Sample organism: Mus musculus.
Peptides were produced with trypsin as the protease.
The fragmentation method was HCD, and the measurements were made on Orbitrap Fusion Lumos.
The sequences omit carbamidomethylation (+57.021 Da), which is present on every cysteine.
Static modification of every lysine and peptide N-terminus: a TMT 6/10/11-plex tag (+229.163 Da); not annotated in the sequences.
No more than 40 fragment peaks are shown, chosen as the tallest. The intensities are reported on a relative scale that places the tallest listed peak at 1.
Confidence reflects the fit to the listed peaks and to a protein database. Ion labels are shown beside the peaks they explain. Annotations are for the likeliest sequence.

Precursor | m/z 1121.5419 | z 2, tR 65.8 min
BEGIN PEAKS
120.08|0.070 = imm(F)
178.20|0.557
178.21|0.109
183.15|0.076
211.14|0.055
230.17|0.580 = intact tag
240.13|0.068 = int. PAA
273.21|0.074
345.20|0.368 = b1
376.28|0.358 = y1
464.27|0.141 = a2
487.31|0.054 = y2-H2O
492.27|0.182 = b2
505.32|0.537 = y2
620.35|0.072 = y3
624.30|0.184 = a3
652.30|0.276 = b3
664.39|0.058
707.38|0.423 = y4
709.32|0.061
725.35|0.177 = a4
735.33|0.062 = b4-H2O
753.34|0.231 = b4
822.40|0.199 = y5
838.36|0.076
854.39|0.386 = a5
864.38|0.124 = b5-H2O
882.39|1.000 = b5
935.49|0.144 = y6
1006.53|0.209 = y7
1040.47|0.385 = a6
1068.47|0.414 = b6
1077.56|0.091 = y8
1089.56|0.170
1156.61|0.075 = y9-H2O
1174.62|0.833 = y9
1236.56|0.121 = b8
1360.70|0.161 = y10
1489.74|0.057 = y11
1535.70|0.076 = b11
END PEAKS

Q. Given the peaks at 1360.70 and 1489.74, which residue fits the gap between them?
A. The distance between the peaks is 129.04, which fits the residue mass of glutamate (E), 129.04.

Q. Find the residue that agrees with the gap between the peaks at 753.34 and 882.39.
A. Observed difference: 129.05. Matching residue: glutamate (E). Residue mass: 129.04.

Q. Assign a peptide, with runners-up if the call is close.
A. DFCTEWPAALDSDEK
Estimated probability: 0.99
Close rivals: none

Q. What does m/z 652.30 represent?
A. The peak at m/z 652.30 belongs to b3, i.e. the first 3 residues (DFC), charge 1+.